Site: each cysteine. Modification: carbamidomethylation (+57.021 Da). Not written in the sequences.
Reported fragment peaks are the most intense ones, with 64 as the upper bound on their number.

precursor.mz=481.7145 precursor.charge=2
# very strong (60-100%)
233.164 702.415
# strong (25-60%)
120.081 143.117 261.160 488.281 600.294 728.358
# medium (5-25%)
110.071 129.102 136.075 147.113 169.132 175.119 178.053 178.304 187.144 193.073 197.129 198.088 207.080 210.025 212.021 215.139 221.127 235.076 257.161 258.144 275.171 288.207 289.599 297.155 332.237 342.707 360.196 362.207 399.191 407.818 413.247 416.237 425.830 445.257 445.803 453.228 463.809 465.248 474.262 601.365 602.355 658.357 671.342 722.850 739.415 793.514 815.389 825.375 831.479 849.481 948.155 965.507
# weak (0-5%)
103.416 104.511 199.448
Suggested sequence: M[Oxidation]SGAFFMR [high, 99%]
Mods: oxidation on M1
Explained intensity: 22%
Backbone bonds with an ion: 6 of 7
Precursor neutral mass: 961.414 Da
Stretches of unproven order: F6-M7
What each peak is: 120.08 immonium F, 175.12 y1, 207.08 a2, 235.08 b2, 399.19 y7-H2O++, 453.23 y3, 600.29 y4, 671.34 y5, 728.36 y6, 815.39 y7

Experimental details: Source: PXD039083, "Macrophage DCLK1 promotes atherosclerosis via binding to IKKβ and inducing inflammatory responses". The origin of the sample is Homo sapiens. Sample details: strain: HEK293T; material: cell lysate immunoprecipitate; genotype: Flag-DCLK1 overexpression; extract: co-immunoprecipitation. The protease here was trypsin. Acquired on Q Exactive Plus with HCD.